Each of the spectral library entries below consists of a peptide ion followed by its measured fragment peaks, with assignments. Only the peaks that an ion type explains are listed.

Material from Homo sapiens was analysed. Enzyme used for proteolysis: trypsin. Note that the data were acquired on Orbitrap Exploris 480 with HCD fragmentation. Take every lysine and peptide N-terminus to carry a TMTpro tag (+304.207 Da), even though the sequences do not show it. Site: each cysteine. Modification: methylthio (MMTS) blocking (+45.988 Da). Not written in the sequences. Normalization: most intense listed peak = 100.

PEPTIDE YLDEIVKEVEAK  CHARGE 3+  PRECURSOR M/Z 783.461
    136.076 <31> imm Y
    305.214 <100> cleaved tag
    440.283 <17> a1
    451.321 <37> y1
    468.279 <39> b1
    522.357 <38> y2
    651.400 <30> y3
    696.389 <48> b3
    750.470 <20> y4
    825.433 <60> b4
    879.510 <33> y5
    938.516 <49> b5
    1037.589 <35> b6
Certainty: 99%

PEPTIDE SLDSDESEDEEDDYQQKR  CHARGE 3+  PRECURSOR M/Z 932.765
    136.076 <26> imm Y
    175.119 <100> y1
    203.067 <14> internal DS
    217.082 <20> internal ES
    245.077 <21> internal DE
    305.215 <60> cleaved tag
    332.110 <24> internal SDE
    364.252 <18> a1
    374.120 <12> internal EDE
    392.247 <72> b1
    505.331 <35> b2
    513.805 <76> y5^2+
    571.319 <22> y6^2+
    590.395 <11> y2-17
    607.421 <12> y2
    620.358 <96> b3
    628.831 <13> y7^2+
    707.391 <22> b4
    718.456 <23> y3-17
    735.480 <12> y3
    757.874 <34> y9^2+
    822.417 <82> b5
    863.539 <12> y4
    951.461 <42> b6
    987.946 <14> y13^2+
    1026.601 <71> y5
    1038.493 <21> b7
    1088.978 <14> y15^2+
    1141.627 <38> y6
    1167.535 <14> b8
    1256.660 <17> y7
    1282.566 <22> b9
    1385.703 <25> y8
    1514.742 <21> y9
    1629.776 <20> y10
Certainty: 99%

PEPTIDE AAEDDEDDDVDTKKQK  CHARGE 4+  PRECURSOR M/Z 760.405
    305.214 <70> cleaved tag
    348.256 <14> a1
    376.252 <100> b1
    447.289 <26> b2
    451.321 <57> y1
    515.683 <26> y5^3+
    576.329 <22> b3
    579.379 <42> y2
    691.361 <37> b4
    788.368 <15> b5-18
    806.385 <67> b5
    880.071 <16> y7^2+
    1011.680 <17> y3
    1050.453 <29> b7
    1165.485 <33> b8
    1280.510 <44> b9
    1494.605 <29> b11
Certainty: 99%

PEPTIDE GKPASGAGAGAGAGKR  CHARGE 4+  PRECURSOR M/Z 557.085
    112.087 <12> imm R-17
    175.119 <52> y1
    305.215 <100> cleaved tag
    362.236 <12> b1
    397.772 <29> b2^2+
    481.816 <10> b4^2+
    617.872 <17> b8^2+
    632.358 <15> y12^2+
    647.414 <11> y3-17
    716.403 <38> y14^2+
    717.416 <10> b11^2+
    1048.619 <13> y9
    1176.676 <9> y11
    1263.702 <12> y12
    1334.747 <11> y13
    1431.799 <56> y14
Certainty: 99%